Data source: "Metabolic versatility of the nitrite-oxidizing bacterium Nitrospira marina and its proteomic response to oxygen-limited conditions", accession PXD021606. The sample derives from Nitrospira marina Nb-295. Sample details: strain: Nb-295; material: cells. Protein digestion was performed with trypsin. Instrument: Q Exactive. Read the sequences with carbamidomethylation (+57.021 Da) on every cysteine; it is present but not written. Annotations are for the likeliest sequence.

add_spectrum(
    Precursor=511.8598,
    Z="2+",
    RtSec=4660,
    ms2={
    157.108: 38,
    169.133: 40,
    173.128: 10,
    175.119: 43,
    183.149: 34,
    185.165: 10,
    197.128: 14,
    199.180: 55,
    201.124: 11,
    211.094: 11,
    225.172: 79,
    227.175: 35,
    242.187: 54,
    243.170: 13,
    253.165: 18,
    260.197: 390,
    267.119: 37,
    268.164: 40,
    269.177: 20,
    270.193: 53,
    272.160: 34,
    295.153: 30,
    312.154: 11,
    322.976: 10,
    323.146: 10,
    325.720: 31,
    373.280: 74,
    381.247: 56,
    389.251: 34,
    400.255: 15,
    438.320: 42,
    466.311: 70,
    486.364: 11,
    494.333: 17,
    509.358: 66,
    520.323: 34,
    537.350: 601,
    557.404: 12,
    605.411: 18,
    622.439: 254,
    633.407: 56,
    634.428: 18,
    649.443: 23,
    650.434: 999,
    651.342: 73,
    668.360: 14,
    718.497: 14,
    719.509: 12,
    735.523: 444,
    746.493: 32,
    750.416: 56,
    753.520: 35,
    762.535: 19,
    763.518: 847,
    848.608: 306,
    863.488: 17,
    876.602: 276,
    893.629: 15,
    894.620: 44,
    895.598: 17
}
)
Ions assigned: 260.197: y2, 373.280: y3, 486.364: y4, 557.404: y5, 753.520: y7, 270.193: b2, 466.311: b4, 537.350: b5, 269.177: b5++, 650.434: b6, 325.720: b6++, 763.518: b7, 876.602: b8, 242.187: y2-H2O, 243.170: y2-NH3, 253.165: b2-NH3, 520.323: b5-NH3, 633.407: b6-NH3, 746.493: b7-NH3, 438.320: a4, 509.358: a5, 622.439: a6, 735.523: a7, 848.608: a8, 169.133: int. PV-CO, 197.128: int. PV, 199.180: int. LL-CO, 227.175: int. LL, 268.164: int. PVA, 381.247: int. IPVA, 494.333: int. PVALL
Match: RIPVALLIK (0.99)
PTMs: none | Elemental formula: C49H91N13O10 | Share of listed intensity explained: 87% | Cleavages seen: 6 of 8 | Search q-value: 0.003 | Peptide ends: one end was not made by the enzyme | Order not fixed by the main ion series: R1-I2, P3-V4